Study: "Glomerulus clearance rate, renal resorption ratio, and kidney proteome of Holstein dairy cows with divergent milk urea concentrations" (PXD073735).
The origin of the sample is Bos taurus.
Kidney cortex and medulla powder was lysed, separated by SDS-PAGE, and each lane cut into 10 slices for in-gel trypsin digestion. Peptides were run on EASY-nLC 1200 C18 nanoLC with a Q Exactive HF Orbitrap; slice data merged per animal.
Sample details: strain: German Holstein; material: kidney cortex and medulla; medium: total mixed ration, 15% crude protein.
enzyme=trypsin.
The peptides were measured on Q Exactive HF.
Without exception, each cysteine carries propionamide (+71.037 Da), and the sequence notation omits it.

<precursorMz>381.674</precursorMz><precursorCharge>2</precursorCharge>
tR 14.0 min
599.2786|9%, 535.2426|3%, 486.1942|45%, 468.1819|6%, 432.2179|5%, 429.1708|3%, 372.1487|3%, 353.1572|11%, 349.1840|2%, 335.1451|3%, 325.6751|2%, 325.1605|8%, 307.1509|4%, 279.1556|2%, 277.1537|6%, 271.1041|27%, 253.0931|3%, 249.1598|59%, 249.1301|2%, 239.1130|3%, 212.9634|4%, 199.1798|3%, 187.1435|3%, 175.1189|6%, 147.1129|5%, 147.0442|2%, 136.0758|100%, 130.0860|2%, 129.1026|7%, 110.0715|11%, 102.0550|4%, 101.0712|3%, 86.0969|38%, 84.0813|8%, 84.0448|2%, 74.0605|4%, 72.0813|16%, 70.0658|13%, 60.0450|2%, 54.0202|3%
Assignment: YLGGTHD (confidence 99%)
Modified residues: none
Molecular formula: C33H47N9O12
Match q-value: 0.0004
Measured neutral mass: 761.333 Da
Cleavage: one end was not made by the enzyme
Labelled peaks: imm T = 74.0605, imm L/I = 86.0969, imm H = 110.0715, imm Y = 136.0758, internal-TH = 239.1130, a2 = 249.1598, y2-18 = 253.0931, y2 = 271.1041, b2 = 277.1537, internal-GGTH = 353.1572, y3 = 372.1487, y4 = 429.1708, y5-18 = 468.1819, y5 = 486.1942, y6 = 599.2786